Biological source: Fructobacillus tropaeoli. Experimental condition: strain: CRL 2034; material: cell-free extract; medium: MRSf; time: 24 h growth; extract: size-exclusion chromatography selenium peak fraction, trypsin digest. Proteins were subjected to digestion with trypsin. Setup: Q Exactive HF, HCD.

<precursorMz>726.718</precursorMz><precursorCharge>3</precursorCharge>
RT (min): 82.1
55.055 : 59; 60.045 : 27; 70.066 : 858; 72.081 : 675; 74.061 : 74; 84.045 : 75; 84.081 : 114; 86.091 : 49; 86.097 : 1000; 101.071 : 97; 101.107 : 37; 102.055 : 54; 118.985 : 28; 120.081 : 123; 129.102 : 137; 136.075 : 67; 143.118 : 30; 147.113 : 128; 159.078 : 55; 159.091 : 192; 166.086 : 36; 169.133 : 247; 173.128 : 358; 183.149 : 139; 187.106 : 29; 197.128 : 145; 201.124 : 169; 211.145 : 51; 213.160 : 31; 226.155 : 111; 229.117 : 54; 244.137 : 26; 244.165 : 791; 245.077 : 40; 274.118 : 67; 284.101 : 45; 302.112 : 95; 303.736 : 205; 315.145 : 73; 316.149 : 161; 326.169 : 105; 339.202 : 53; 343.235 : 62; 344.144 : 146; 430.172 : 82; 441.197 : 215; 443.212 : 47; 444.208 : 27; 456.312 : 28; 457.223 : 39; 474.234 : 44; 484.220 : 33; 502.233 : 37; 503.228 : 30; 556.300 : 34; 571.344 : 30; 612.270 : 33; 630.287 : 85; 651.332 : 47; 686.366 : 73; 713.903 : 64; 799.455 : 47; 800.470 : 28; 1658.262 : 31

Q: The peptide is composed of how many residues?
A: Its length is 19 residues.

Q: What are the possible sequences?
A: SLDWQPLPVEDVLDDLVPK
Estimated probability: 0.99

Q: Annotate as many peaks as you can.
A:
y1	147.113
y1^2	74.061
y2	244.165
y3	343.235
y4	456.312
y5	571.344
y6	686.366
y7	799.455
b2	201.124
b3	316.149
b4	502.233
b5	630.287
y1-H2O	129.102
y2-H2O	226.155
b4-H2O	484.220
b5-H2O	612.270
a1	60.045
a2	173.128
a4	474.234
internal PV-CO	169.133
internal PL-CO	183.149
internal PV	197.128
internal PL	211.145
internal VL	213.160
internal LD	229.117
internal ED	245.077
internal DW-CO	274.118
internal DW	302.112
internal WQ	315.145
internal PVE	326.169
internal QPL	339.202
internal VED	344.144
internal DWQ	430.172
internal PVED	441.197
internal VEDV	443.212
internal PLPVED	651.332
Imm-P	70.066
Imm-V	72.081
Imm-E-H2O	84.045
Imm-K-NH3	84.081
Imm-L/I	86.097
Imm-Q	101.071
Imm-K	101.107
Imm-E	102.055
Imm-W	159.091

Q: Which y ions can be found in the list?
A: y1, y2, y3, y4, y5, y6 and y7.

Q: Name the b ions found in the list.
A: b2, b3, b4 and b5.

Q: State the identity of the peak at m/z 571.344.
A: At m/z 571.344: y5, corresponding to the last 5 residues (DLVPK), charge 1+.